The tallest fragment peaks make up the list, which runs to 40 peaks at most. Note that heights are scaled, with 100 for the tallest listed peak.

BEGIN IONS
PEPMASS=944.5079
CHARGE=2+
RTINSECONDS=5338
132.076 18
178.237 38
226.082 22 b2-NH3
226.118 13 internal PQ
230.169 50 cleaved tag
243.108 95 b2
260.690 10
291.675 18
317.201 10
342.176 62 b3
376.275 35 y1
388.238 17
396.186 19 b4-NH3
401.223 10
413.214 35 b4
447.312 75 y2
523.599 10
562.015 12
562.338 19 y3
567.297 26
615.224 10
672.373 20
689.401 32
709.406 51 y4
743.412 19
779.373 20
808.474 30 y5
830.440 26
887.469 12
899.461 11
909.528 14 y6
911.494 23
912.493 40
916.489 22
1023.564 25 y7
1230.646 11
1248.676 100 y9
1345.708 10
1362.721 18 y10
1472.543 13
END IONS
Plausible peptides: {"NQVALNPQNTVFDAK[TMT6plex]": "confident, 99%"}
Chemical formula: C80[13C]4H135N22[15N]O26
Theoretical neutral mass: 1887.0053 Da
Error: -2.2 ppm
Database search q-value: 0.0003
Observed mass: 1887.001 Da
Residues the ladder does not order: N1-Q2, P7-Q8

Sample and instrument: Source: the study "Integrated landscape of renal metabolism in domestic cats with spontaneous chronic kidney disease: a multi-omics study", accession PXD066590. The sample under study is from Felis catus. Sample conditions: material: kidney cortex. The digestion used trypsin. The experiment used Orbitrap Fusion Lumos as its mass spectrometer.